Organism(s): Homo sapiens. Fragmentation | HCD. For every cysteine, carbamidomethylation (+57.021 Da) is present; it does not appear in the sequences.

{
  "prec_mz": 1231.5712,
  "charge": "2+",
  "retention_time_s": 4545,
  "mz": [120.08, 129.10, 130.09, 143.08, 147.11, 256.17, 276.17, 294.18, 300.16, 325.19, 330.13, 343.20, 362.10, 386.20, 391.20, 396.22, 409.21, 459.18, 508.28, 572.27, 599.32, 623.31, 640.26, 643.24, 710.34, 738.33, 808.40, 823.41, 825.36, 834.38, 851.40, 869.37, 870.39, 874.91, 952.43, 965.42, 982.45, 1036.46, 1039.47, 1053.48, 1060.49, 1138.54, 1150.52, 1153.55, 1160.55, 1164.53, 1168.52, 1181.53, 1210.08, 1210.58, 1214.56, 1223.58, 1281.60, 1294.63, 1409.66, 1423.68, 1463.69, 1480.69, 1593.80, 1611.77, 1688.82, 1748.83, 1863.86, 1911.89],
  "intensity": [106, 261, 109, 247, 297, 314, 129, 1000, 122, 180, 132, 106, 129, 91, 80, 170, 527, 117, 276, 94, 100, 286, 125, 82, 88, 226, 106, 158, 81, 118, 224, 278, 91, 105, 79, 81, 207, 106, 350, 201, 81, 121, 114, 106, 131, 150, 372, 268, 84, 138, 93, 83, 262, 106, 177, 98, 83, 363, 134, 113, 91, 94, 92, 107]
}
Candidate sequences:
1. (carb)-VLSANADHMAQIEGLMDDVDFK - confident, 99%
PTMs: carbamylation on the N-terminus
Formula: C104H164N28O37S2
Calculated monoisotopic mass: 2461.1254 Da
Mass error: +1.0 ppm
Bonds covered: 19 of 21
Protein match: Hypoxia up-regulated protein 1 (HYOU1, Q9Y4L1)
Protein's organism: Homo sapiens
Precursor neutral mass: 2461.128 Da
Residues whose order the peaks leave open: A4-A6
Identified fragments:
120.08	imm F
129.10	y1-H2O
130.09	y1-NH3
143.08	b1
147.11	y1
256.17	b2
276.17	y2-H2O
294.18	y2
300.16	internal IEG
325.19	b3-H2O
330.13	internal DDV
343.20	b3
362.10	internal MDD
386.20	internal LSAN
391.20	y3-H2O
396.22	b4-H2O
409.21	y3
508.28	y4
599.32	b6
623.31	y5
738.33	y6
823.41	a8
834.38	b8-NH3
851.40	b8
869.37	y7
874.91	y15++
965.42	b9-NH3
982.45	b9
1036.46	b10-NH3
1039.47	y9
1053.48	b10
1150.52	y10-H2O
1160.55	y21++
1168.52	y10
1181.53	b11
1281.60	y11
1294.63	b12
1409.66	y12
1480.69	b14